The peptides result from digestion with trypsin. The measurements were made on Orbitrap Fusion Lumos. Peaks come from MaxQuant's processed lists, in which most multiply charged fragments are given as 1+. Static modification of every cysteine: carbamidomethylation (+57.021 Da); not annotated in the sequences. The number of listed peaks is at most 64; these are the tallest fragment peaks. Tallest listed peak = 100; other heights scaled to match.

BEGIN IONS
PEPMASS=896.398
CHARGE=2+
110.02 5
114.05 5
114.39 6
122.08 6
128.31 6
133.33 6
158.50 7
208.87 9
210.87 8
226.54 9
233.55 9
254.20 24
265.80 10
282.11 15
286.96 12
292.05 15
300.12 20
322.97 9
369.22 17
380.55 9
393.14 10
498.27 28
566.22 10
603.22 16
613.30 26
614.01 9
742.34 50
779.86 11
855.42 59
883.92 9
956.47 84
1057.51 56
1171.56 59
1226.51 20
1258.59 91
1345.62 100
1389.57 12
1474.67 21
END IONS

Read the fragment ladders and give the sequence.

From precursor m/z 896.398 and charge 2+, the neutral mass comes to 1790.781 Da.

Series: y; read from: C-terminus; start: water plus a proton (19.018):
y? 254.20: +235.18 = an unassigned stretch
y? 369.22: +115.02 = D
y? 498.27: +129.05 = E
y? 613.30: +115.03 = D
y? 742.34: +129.04 = E
y? 855.42: +113.08 = L/I
y? 956.47: +101.05 = T
y? 1057.51: +101.04 = T
y? 1171.56: +114.05 = N
y? 1258.59: +87.03 = S
y? 1345.62: +87.03 = S
y? 1474.67: +129.05 = E
Last y ion to MH+: 317.12 = a mass that would fit M + W

Together the steps give [317.12]ESSNTTLEDED[235.18], with each open stretch written as its mass. Any L could be I.

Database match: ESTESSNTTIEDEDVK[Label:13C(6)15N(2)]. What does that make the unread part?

317.12 Da is EST, whose residues add up to 317.122.
235.18 Da is VK[Label:13C(6)15N(2)], whose residues add up to 235.178.
Peptide mass: 1790.779 Da (calculated).

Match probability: 0.99
Ions assigned: 254.20: y2 | 300.12: b3-H2O | 369.22: y3 | 498.27: y4 | 603.22: b6-H2O | 613.30: y5 | 742.34: y6 | 779.86: y14-NH3^2+ | 855.42: y7 | 956.47: y8 | 1057.51: y9 | 1171.56: y10 | 1258.59: y11 | 1345.62: y12 | 1474.67: y13